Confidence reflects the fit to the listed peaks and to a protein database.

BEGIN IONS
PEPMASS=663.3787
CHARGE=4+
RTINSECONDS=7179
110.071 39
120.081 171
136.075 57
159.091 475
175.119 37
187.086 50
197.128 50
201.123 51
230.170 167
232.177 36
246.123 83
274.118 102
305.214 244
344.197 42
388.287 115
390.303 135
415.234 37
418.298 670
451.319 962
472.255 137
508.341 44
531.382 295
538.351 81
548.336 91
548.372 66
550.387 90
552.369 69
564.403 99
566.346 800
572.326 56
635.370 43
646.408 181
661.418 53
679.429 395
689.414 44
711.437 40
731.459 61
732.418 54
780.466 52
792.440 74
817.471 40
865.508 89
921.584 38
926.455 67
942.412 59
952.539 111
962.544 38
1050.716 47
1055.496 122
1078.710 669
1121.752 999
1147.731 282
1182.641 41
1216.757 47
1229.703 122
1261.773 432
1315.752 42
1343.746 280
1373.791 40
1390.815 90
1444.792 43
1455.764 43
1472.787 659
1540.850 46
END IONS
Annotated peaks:
ion	m/z
y1	451.32
y2	566.35
b1	418.30
b4	1078.71
b7	1472.79
imm. W	159.09
y3	679.43
b2	531.38
b6	1343.75
whole tag	305.21
b3	646.41
a1	390.30
b5	1229.70
y5	952.54
internal SW	274.12
y2-H2O	548.34
y4	865.51
internal SW-CO	246.12
y3-H2O	661.42
internal IS	201.12
a4	1050.72
a7	1444.79
b7-NH3	1455.76
a6	1315.75
Call: (+304.21)-ILDK(+304.21)C(+47.98)NEIISWLDK(+304.21)
Conf.: highly likely, 90%
Mods: a TMTpro tag on the N-terminus, a TMTpro tag on K4, trioxidation on C5 and a TMTpro tag on K14
Monoisotopic mass: 2649.4869 Da
Precursor error: -0.5 ppm
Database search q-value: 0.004
Protein: Heat shock cognate 71 kDa protein (Hspa8, P63017)
Residues: 570-583
Organism: Mus musculus
Precursor neutral mass: 2649.486 Da
Order not shown by the fragments: none

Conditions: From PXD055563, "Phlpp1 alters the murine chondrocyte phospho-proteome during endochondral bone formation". This one is from Mus musculus. Experimental condition: material: chondrocytes; extract: total protein (unenriched); fraction: 12. Proteins were subjected to digestion with trypsin. Measurements were performed with Orbitrap Fusion Lumos as the instrument.